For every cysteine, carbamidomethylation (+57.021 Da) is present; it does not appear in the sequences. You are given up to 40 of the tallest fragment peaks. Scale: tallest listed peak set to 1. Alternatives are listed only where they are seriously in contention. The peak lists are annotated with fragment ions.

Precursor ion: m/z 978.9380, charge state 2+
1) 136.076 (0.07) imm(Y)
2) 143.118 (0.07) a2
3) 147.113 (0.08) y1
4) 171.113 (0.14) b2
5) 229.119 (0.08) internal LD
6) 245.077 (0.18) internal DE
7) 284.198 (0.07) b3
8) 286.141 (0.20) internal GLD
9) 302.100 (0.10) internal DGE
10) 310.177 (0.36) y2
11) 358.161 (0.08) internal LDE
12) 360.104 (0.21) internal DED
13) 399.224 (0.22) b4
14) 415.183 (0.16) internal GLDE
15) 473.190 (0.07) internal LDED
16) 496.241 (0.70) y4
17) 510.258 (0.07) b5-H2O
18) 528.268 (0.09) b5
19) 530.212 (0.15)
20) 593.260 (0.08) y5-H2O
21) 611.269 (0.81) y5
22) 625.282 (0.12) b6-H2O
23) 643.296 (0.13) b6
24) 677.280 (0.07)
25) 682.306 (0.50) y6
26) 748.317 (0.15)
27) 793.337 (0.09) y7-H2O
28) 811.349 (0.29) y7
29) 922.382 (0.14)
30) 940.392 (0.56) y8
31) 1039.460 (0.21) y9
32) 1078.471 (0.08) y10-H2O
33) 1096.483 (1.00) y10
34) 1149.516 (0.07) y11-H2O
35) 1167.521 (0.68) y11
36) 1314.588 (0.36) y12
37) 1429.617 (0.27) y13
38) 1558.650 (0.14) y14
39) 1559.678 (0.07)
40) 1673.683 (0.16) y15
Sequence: LGLDEDFAGVEEADGEYK
Certainty: 99%
Precursor mass error: -1.1 ppm
Source protein: Large ribosomal subunit protein uL18 C-terminal eukaryotes domain-containing protein (FUG_LOCUS178998, A0A2H3GVD0)
Organism: Gibberella zeae
Measured neutral mass: 1955.861 Da
Order not fixed by the main ion series: L1-G2, G15-E16

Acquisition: In terms of species, the sample is from Fusarium graminearum. Digestion of the proteins employed trypsin. Instrument: Q Exactive.